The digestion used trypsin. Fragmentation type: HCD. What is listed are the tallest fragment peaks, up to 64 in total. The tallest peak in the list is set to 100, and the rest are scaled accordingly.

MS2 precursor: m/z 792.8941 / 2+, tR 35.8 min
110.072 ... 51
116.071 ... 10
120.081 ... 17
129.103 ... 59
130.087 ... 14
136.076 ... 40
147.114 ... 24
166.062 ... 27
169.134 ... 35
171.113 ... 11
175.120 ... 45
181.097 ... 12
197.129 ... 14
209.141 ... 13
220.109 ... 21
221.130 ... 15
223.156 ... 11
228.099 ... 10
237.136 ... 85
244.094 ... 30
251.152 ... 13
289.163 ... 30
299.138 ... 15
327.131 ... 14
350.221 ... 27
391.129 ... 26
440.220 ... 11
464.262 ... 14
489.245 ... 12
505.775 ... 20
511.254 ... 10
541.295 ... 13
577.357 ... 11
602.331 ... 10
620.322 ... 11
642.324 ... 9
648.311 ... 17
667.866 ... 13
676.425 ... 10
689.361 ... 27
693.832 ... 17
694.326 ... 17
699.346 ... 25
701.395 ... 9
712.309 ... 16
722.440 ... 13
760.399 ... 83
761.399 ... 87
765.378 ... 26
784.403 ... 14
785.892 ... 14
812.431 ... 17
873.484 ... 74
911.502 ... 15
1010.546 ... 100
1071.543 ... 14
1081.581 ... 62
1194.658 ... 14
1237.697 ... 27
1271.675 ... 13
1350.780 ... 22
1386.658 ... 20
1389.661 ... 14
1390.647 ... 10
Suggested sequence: ADGM(+15.99)IAHLASLAENR [99%]
Modified residues: oxidation on M4
Theoretical neutral mass: 1583.7726 Da
Mass error: +0.7 ppm
Share of listed intensity explained: 48%
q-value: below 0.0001
Neutral mass: 1583.774 Da
Order not fixed by the main ion series: A1-G3, A12-E13
Peak assignments: 1010.546 = y_9, 761.399 = b_8-CH4SO, 760.399 = y_7, 873.484 = y_8, 1081.581 = y_10, 110.072 = imm(H), 175.120 = y_1, 289.163 = y_2, 244.094 = b_3, 689.361 = y_6, 391.129 = b_4, 505.775 = y_9^2, 648.311 = b_7-CH4SO, 712.309 = b_7, 327.131 = b_4-CH4SO, 1194.658 = y_11, 541.295 = y_10^2, 489.245 = y_4, 440.220 = b_5-CH4SO, 511.254 = b_6-CH4SO, 602.331 = y_5